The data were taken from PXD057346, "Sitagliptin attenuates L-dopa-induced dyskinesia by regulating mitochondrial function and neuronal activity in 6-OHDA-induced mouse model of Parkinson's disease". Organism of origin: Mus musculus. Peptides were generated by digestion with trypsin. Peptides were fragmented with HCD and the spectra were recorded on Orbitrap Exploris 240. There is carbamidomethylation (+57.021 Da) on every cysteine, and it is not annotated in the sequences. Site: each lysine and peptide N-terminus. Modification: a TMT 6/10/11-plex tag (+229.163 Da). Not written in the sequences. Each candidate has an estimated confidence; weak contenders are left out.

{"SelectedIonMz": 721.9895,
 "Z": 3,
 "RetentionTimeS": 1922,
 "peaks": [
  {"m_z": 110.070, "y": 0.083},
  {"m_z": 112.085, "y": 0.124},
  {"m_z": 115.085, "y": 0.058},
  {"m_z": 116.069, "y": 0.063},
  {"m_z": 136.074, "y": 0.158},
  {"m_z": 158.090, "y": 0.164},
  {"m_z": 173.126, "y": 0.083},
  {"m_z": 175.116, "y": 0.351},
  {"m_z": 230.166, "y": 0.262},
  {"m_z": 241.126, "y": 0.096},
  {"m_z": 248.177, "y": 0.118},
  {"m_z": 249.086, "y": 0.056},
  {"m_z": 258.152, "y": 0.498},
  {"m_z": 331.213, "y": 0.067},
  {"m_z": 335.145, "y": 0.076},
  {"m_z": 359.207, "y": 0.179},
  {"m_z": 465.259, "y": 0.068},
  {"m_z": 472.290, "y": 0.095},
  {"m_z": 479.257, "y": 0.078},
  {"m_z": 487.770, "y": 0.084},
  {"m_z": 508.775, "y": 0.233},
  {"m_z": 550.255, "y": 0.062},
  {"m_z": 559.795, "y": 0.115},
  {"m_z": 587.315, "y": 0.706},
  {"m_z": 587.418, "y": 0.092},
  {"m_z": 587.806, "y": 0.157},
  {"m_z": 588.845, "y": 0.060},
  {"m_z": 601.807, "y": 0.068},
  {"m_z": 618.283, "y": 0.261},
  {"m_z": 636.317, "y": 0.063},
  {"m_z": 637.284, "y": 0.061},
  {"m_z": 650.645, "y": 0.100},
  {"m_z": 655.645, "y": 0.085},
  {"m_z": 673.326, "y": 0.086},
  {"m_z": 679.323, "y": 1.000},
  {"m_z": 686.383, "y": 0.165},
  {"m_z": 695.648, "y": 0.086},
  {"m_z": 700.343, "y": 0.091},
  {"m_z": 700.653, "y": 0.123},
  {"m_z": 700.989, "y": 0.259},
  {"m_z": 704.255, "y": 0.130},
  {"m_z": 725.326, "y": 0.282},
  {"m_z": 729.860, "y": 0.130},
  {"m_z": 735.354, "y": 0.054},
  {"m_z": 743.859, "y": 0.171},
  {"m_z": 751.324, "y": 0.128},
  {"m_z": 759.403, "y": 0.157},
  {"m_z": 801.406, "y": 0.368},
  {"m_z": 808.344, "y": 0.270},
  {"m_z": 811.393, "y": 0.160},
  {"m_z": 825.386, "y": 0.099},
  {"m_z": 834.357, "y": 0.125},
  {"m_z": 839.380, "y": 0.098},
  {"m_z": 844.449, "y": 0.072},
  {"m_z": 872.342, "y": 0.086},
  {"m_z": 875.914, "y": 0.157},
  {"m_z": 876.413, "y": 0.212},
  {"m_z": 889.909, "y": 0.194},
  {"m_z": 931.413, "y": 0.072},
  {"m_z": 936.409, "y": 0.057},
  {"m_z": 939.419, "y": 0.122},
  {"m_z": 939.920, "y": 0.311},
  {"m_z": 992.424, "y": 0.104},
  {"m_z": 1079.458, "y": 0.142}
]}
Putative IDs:
- EIDVDRSGTM[+15.9949]NSYEM[+15.9949]R, 99%
Modified residues: oxidation on M10 and oxidation on M15
Calculated monoisotopic mass: 2162.9775 Da
Precursor error: -14.2 ppm
Intensity explained: 38%
From protein: Calpain-2 catalytic subunit (Capn2, O08529)
Location: 613-628
Observed mass: 2162.947 Da
Peak assignments:
ion	m/z
y1+	175.116
b1+	359.207
b2+	472.290
b3+	587.315
b4+	686.383
b5+	801.406
b6++	479.257
b9++	601.807
y1-NH3+	158.090
y2-CH4SO+	258.152
y4-CH4SO+	550.255
y5-CH4SO+	637.284
y6-CH4SO+	751.324
a1+	331.213
prec-CH4SO+++	700.653
immonium R-NH3	112.085
immonium Y	136.074
intact tag	230.166
prec-CH4SO+++ isotope	700.989